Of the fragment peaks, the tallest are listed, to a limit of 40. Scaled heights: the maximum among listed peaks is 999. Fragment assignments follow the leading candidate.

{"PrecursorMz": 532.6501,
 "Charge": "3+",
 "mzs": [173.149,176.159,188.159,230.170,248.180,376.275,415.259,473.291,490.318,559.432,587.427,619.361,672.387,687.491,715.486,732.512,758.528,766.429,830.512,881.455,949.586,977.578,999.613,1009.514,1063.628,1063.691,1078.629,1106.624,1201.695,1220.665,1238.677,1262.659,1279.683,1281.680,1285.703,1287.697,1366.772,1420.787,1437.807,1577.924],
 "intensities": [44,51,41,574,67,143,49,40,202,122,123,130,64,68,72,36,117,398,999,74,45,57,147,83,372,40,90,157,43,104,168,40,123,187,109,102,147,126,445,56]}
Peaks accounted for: 376.275 -> y1 +K[TMT6plex], 490.318 -> y2 +N, 619.361 -> y3 +E, 766.429 -> y4 +F, 881.455 -> y5 +D, 1009.514 -> y6 +Q, 587.427 -> b1 +[TMT6plex]-K[TMT6plex], 715.486 -> b2 +Q, 830.512 -> b3 +D, 977.578 -> b4 +F, 1106.624 -> b5 +E, 1220.665 -> b6 +N, 473.291 -> y2-NH3, 559.432 -> a1, 687.491 -> a2, 949.586 -> a4, 1078.629 -> a5, 230.170 -> whole tag
ID: [TMT6plex]-K[TMT6plex]QDFENK[TMT6plex]
Estimated confidence: 99%
Alternatives: n/a
Formula: C63[13C]12H121N14[15N]3O20 | Precursor error: -0.2 ppm | Backbone bonds with an ion: 6 of 6 | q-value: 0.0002 | Residues whose order the peaks leave open: none

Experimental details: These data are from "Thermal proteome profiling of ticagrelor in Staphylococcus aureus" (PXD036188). The sample comes from Staphylococcus aureus. The sample: tmt mix: ticagrelor doses and temperatures (2D thermal proteome profiling). Peptides were produced with trypsin as the protease. The measurements were made on Q Exactive.